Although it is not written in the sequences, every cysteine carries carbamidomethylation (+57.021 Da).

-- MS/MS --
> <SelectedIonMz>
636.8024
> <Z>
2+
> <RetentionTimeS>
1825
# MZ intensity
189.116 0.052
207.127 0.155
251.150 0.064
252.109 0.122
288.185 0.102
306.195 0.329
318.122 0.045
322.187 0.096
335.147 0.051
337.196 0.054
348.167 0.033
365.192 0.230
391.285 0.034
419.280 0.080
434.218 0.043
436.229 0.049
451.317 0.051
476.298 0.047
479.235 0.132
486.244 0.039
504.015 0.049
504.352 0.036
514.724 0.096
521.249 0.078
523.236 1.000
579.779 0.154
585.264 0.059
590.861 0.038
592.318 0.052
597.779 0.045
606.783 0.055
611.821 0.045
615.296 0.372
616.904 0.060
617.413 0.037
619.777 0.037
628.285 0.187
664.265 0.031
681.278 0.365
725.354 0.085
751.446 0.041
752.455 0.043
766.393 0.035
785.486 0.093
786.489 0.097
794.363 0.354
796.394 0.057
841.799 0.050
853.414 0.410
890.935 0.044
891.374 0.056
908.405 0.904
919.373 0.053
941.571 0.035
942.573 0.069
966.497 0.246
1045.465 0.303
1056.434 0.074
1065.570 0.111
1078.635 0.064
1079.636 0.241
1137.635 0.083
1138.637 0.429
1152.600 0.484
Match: [+43.0058]-AIHNICSVCR
Posterior probability: 99%
Runners-up: none
Modified residues: carbamylation on the N-terminus
Molecular formula: C50H85N19O16S2
Matched intensity: 47%
Bond coverage: 8 of 9
Order not shown by the fragments: C9-R10
Annotation: 335.147: y(2), 434.218: y(3), 521.249: y(4), 681.278: y(5), 794.363: y(6), 908.405: y(7), 1045.465: y(8), 523.236: y(8)²⁺, 579.779: y(9)²⁺, 365.192: b(3), 479.235: b(4), 592.318: b(5), 318.122: y(2)-NH3, 891.374: y(7)-NH3, 514.724: y(8)-NH3²⁺, 337.196: a(3), 628.285: precursor-NH3²⁺, 251.150: int IH, 252.109: int HN

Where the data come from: Species sampled: Homo sapiens. Sample details: strain: BT-474; material: cultured breast cancer cells; extract: full proteome, hydrophilic strong anion exchange fractionation; fraction: 1. The enzyme used for digestion was trypsin. The experiment used HCD for fragmentation.